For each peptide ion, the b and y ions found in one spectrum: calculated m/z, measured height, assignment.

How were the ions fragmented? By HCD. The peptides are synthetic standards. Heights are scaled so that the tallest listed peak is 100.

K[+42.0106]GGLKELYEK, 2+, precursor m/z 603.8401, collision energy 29
[
147.113[100] y1
228.134[26] b2
276.155[56] y2
285.156[55] b3
398.240[26] b4
439.219[34] y3
466.266[5] b8++
490.277[23] y8++
518.787[30] y9++
526.335[11] b5
530.787[11] b9++
552.303[34] y4
655.377[33] b6
681.345[32] y5
768.461[63] b7
809.440[45] y6
922.524[13] y7
931.525[84] b8
979.546[49] y8
1036.567[65] y9
1060.567[93] b9
]

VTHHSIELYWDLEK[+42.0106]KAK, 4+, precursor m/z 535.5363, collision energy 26
[
147.113[10] y1
201.123[12] b2
338.182[14] b3
379.742[33] y6++
402.704[16] b7++
459.246[29] b8++
516.350[12] y4
530.295[51] y8++
540.777[16] b9++
611.827[46] y9++
645.393[11] y5
647.007[66] y15+++
668.369[38] y10++
680.690[100] y16+++
691.330[49] b11++
732.890[53] y11++
804.400[14] b7
832.948[12] y13++
873.504[16] y7
901.478[27] y14++
1059.583[10] y8
]

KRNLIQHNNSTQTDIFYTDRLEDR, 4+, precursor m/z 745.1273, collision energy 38
[
175.119[100] y1
285.203[6] b2
290.146[46] y2
344.690[37] y5++
399.246[14] b3
419.188[5] y3
445.770[31] b7++
502.791[29] b8++
512.330[16] b4
532.273[17] y4
534.259[11] y8++
559.812[21] b9++
603.329[9] b10++
607.794[9] y9++
625.414[32] b5
664.336[57] y10++
688.374[7] y5
721.849[16] y11++
742.345[7] y18+++
753.473[52] b6
772.373[26] y12++
825.919[12] b14++
836.402[15] y13++
886.926[19] y14++
890.532[7] b7
930.442[12] y15++
987.464[22] y16++
1044.485[15] y17++
]

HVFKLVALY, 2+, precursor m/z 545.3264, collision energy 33
[
182.081[89] y1
237.135[100] b2
295.165[64] y2
313.195[10] b5++
362.729[15] b6++
384.203[13] b3
398.247[29] b7++
454.789[24] b8++
512.298[18] b4
625.382[37] b5
706.450[7] y6
724.450[39] b6
795.488[56] b7
853.518[31] y7
908.572[14] b8
952.587[8] y8
]

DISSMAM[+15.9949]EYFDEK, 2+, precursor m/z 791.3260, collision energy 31
[
147.113[18] y1
229.118[94] b2
276.155[26] y2
316.150[17] b3
391.182[37] y3
403.182[4] b4
489.200[3] y7++
524.718[6] y8++
538.251[46] y4
590.238[5] y9++
605.260[6] b6
633.755[3] y10++
701.314[36] y5
830.357[44] y6
977.392[53] y7
1048.429[100] y8
1179.470[30] y9
1266.502[24] y10
1353.534[55] y11
]